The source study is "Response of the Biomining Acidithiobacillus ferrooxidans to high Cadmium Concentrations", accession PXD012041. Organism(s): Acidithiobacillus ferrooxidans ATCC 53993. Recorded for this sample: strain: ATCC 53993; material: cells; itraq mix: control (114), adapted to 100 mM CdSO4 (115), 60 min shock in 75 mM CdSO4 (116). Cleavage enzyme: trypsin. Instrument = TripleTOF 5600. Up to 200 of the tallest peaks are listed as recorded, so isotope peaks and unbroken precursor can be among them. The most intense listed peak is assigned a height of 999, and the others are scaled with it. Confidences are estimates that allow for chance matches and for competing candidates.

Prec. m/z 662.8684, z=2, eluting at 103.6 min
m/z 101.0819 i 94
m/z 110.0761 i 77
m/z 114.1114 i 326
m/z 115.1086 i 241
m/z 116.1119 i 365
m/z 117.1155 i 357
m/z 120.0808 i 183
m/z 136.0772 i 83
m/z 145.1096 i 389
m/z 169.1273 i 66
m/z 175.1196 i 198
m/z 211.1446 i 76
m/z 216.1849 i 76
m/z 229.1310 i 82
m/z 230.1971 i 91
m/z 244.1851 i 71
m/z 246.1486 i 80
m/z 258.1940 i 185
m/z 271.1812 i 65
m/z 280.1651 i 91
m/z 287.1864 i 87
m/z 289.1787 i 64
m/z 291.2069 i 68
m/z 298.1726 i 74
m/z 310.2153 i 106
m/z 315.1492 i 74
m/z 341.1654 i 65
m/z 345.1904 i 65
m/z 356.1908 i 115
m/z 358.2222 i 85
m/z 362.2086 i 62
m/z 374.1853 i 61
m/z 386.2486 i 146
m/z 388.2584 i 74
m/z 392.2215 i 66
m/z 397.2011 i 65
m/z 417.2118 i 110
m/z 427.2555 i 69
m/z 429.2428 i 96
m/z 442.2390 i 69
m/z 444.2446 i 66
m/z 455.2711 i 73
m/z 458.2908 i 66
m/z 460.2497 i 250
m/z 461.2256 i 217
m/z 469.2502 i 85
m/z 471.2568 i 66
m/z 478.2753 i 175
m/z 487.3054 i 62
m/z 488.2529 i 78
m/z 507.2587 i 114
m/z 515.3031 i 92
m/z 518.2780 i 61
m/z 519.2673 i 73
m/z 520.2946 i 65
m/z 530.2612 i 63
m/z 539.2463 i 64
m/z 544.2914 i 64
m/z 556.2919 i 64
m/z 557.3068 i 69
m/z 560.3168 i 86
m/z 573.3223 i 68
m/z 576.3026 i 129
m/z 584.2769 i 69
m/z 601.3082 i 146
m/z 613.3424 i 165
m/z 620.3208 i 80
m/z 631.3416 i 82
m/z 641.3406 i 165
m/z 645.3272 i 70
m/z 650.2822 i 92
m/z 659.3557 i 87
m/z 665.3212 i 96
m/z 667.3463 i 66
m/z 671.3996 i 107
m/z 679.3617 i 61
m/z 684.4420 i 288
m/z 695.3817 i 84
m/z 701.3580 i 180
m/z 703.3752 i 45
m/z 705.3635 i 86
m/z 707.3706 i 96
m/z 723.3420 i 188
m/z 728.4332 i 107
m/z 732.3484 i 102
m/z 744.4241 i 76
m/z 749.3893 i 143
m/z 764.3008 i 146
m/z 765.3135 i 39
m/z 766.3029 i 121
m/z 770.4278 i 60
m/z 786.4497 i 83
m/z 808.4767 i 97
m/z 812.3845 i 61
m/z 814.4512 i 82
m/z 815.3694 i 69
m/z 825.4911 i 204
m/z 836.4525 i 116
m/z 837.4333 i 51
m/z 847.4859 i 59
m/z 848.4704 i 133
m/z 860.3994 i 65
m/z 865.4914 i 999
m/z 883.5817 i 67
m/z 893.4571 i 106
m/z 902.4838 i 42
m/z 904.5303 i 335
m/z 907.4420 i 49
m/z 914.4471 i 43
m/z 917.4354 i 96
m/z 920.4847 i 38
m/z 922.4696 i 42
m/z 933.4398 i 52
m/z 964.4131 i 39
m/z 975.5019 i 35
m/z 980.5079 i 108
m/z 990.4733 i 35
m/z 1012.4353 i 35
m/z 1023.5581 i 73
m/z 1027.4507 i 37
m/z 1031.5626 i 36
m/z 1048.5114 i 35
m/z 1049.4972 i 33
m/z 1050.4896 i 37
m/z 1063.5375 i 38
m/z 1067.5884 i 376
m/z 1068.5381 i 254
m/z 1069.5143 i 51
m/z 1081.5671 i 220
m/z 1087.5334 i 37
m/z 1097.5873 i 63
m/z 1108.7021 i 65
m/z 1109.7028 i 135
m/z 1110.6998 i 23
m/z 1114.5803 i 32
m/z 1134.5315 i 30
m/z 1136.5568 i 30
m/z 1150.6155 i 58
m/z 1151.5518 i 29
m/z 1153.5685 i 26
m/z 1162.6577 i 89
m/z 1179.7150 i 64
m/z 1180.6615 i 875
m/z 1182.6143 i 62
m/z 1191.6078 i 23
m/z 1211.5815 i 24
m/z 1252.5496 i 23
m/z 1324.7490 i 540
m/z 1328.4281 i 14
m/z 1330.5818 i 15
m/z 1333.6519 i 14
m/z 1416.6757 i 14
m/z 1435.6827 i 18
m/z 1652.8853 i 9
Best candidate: (itraq4)-VTDPLVFYAR, 99%
Molecular formula: C60[13C]3H97N14[15N]O16 | Theoretical neutral mass: 1323.7309 Da | Bond coverage: 6 of 9 | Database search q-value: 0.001 | Protein: Protein HflC (hflC, A0A2W1KGJ3) | Residues: 94-103 | Precursor neutral mass: 1323.722 Da | Stretches of unproven order: L5-V6, F7-A9
Annotation:
- 114.1114: reporter ion
- 115.1086: reporter ion
- 116.1119: reporter ion
- 117.1155: reporter ion
- 120.0808: imm. F
- 136.0772: imm. Y
- 145.1096: tag ion
- 175.1196: y1
- 216.1849: a1
- 229.1310: y2-NH3
- 442.2390: b3-H2O
- 460.2497: b3
- 556.2919: y4
- 557.3068: b4
- 848.4704: y7-NH3
- 865.4914: y7
- 980.5079: y8
- 1063.5375: y9-H2O
- 1081.5671: y9
- 1150.6155: b9